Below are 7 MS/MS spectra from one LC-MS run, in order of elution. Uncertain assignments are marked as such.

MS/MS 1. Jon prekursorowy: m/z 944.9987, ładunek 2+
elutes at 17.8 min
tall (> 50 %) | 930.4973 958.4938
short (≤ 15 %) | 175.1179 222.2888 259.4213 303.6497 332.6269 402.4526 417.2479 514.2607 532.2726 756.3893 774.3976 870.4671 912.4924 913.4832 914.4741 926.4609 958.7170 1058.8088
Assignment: unknown
Neutral mass: 1887.983 Da

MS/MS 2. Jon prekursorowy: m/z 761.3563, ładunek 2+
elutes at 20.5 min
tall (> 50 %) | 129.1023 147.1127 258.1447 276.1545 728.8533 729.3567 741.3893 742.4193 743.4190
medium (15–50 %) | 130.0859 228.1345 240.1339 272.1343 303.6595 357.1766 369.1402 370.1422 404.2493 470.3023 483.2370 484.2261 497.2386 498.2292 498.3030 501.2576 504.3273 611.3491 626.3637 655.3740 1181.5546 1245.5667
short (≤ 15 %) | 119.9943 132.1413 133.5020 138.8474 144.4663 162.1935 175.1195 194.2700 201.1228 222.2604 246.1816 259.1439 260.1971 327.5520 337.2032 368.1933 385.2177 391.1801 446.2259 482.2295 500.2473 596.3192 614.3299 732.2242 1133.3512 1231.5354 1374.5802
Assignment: RDLIQDQNM[Oxidation]DEK picked at isotope +1 (near certain, 99%)
Formula: C60H101N19O25S | Monoisotopic mass: 1519.6937 Da | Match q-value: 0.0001 | Source protein: Pinin (PNN, Q9H307) | Location: 126-137 | Neutral mass: 1520.698 Da (M+1 peak) | Order not fixed by the main ion series: R1-D2, Q7-M9
Identified fragments:
129.1023 y1-H2O
130.0859 y1-NH3
147.1127 y1
258.1447 y2-H2O
272.1343 b2
276.1545 y2
357.1766 internal IQD
368.1933 b3-NH3
385.2177 b3
391.1801 y3
483.2370 b8-H2O²⁺
498.3030 b4
626.3637 b5
728.8533 p-CH4SO²⁺
729.3567 p-CH4SO²⁺+i
741.3893 b6
1181.5546 b10-CH4SO
1245.5667 b10
1374.5802 b11

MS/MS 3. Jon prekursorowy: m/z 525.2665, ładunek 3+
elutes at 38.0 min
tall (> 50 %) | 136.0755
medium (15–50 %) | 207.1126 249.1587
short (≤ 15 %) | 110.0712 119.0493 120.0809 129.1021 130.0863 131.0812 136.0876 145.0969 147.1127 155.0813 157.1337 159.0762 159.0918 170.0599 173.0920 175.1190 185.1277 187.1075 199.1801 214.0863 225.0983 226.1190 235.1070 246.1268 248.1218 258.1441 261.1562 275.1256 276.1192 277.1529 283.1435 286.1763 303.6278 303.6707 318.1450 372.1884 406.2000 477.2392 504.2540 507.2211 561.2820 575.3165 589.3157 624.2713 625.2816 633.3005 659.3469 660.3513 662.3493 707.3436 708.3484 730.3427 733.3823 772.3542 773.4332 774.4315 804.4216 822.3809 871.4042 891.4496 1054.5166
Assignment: YATALYSAASK[Carboxymethyl]QNK (likely, 75%)
Neutral mass: 1572.778 Da
Identified fragments:
129.1021 y1-H2O
130.0863 y1-NH3
131.0812 y2²⁺
136.0755 imm(Y)
145.0969 internal AT-CO
147.1127 y1
155.0813 internal AT-H2O
157.1337 internal AL-CO
159.0762 internal SA
173.0920 internal AT
185.1277 internal AL
207.1126 a2
235.1070 b2
249.1587 internal LY-CO
261.1562 y2
277.1529 internal LY
286.1763 internal TAL
318.1450 b3-H2O
372.1884 y3-NH3
575.3165 y4
662.3493 y5
733.3823 y6
804.4216 y7
891.4496 y8
1054.5166 y9

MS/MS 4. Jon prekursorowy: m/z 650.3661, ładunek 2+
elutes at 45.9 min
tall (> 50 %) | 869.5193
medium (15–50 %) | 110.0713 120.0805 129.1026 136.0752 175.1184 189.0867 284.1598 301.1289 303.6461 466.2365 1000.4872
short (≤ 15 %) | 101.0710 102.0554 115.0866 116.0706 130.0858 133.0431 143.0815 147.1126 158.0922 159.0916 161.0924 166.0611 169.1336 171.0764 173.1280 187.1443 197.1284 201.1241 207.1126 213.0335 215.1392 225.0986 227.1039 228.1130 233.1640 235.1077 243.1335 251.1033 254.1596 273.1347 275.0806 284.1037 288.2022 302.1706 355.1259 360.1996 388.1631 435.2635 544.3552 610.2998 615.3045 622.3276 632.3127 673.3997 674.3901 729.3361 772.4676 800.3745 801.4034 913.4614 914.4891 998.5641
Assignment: STLEPVEK[Carbamidomethyl]ALR (likely, 70%)
Neutral mass: 1298.718 Da
Identified fragments:
102.0554 imm(E)
158.0922 y1-NH3
161.0924 a2
171.0764 b2-H2O
175.1184 y1
189.0867 b2
284.1598 b3-H2O
288.2022 y2
302.1706 b3
435.2635 y7²⁺
544.3552 y4
673.3997 y5
772.4676 y6
869.5193 y7
998.5641 y8

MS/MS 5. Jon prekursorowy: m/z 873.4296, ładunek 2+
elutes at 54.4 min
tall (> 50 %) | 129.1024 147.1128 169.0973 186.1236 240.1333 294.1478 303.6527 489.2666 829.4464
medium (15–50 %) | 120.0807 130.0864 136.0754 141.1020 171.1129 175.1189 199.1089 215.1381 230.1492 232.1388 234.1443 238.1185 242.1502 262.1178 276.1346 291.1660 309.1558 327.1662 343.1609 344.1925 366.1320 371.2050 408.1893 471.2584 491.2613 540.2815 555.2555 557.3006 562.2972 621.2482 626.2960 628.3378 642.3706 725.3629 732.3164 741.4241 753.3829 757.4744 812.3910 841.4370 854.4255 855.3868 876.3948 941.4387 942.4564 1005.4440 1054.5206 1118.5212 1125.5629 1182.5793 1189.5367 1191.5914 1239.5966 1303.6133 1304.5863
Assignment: VSAK[Carbamidomethyl]NALESYAFNM[Oxidation]K (likely, 75%)
Neutral mass: 1744.845 Da
Identified fragments:
120.0807 imm(F)
129.1024 y1-H2O
130.0864 y1-NH3
136.0754 imm(Y)
147.1128 y1
169.0973 b2-H2O
230.1492 a3
240.1333 b3-H2O
276.1346 y2-H2O
294.1478 y2
344.1925 y3-CH4SO
371.2050 internal AK[Carbamidomethyl]N
408.1893 y3
491.2613 y4-CH4SO
540.2815 b5-NH3
555.2555 y4
557.3006 b5
562.2972 y5-CH4SO
626.2960 y5
628.3378 b6
725.3629 y6-CH4SO
741.4241 b7
812.3910 y7-CH4SO
876.3948 y7
941.4387 y8-CH4SO
1005.4440 y8
1054.5206 y9-CH4SO
1118.5212 y9
1125.5629 y10-CH4SO
1189.5367 y10
1191.5914 b11
1239.5966 y11-CH4SO
1303.6133 y11

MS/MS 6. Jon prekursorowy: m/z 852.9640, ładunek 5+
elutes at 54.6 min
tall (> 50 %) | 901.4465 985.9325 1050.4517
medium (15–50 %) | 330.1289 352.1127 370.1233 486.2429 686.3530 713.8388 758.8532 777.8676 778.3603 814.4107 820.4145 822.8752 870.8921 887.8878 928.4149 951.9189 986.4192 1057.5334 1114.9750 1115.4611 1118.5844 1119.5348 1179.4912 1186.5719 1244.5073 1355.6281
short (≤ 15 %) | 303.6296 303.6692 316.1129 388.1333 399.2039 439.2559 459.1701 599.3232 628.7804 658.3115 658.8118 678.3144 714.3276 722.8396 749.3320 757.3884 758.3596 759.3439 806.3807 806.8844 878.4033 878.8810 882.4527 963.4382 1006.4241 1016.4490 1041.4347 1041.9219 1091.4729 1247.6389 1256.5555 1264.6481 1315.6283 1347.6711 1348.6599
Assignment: YNREGEQEIHVAQGEDDEEEEEEAEEEGVSGASLSSHR picked at isotope +1 (near certain, 99%)
Formula: C171H259N51O77 | Monoisotopic mass: 4258.7919 Da | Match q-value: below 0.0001 | Source protein: Pericentriolar material 1 protein (PCM1, Q15154) | Location: 605-642 | Neutral mass: 4259.784 Da (M+1 peak) | Order not fixed by the main ion series: Y1-E6, Q7-E8, I9-H10, G28-V29, S36-R38
Identified fragments:
316.1129 internal EGE
330.1289 internal EEA
370.1233 internal EEE-H2O
388.1333 internal EEE
399.2039 y3
459.1701 internal EEEA
486.2429 y4
599.3232 y5
628.7804 b10²⁺
658.3115 y13²⁺
658.8118 y13²⁺+i
678.3144 b11²⁺
686.3530 y6
713.8388 b12²⁺
714.3276 y14-NH3²⁺
722.8396 y14²⁺
749.3320 b6
757.3884 y7
758.3596 y15²⁺
777.8676 b13²⁺
806.3807 b14²⁺
806.8844 b14²⁺+i
814.4107 y8
822.8752 y16²⁺
870.8921 b15²⁺
878.4033 y17-H2O²⁺
878.8810 y17-NH3²⁺
901.4465 y9
928.4149 b16²⁺
951.9189 y18²⁺
985.9325 b17²⁺
1006.4241 b8
1016.4490 y19²⁺
1041.4347 b18-H2O²⁺
1041.9219 b18-NH3²⁺
1050.4517 b18²⁺
1057.5334 y11
1114.9750 b19²⁺
1179.4912 b20²⁺
1186.5719 y12
1256.5555 b10
1315.6283 y13
1355.6281 b11

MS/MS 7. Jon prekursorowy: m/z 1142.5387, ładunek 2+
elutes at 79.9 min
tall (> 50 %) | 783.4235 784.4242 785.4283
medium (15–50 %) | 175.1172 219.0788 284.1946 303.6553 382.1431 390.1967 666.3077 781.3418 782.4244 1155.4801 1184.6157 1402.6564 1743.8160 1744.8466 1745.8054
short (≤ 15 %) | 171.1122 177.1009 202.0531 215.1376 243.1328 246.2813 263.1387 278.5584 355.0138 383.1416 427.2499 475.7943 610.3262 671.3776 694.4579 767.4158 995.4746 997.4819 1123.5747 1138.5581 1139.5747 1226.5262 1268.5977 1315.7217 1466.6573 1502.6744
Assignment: VALLEQQM[Oxidation]QAC[Carbamidomethyl]TLDFENEK picked at isotope +1 (very likely, 90%)
Formula: C96H155N25O35S2 | Monoisotopic mass: 2282.0559 Da | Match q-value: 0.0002 | Source protein: Centrosomal protein of 55 kDa (CEP55, Q53EZ4) | Location: 349-367 | Neutral mass: 2283.063 Da (M+1 peak) | Order not fixed by the main ion series: V1-A2, L4-Q9, T12-L13, F15-E16, N17-K19
Identified fragments:
171.1122 b2
284.1946 b3
390.1967 y3
666.3077 y5
781.3418 y6
995.4746 y8
1155.4801 y9
1226.5262 y10

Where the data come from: Organisms in this study: Caenorhabditis elegans and Homo sapiens. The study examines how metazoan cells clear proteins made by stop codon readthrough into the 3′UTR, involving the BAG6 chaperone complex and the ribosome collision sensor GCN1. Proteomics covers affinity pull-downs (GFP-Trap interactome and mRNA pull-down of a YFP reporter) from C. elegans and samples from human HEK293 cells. The enzyme used for digestion was trypsin. Instrument = Q Exactive HF; fragmentation = HCD.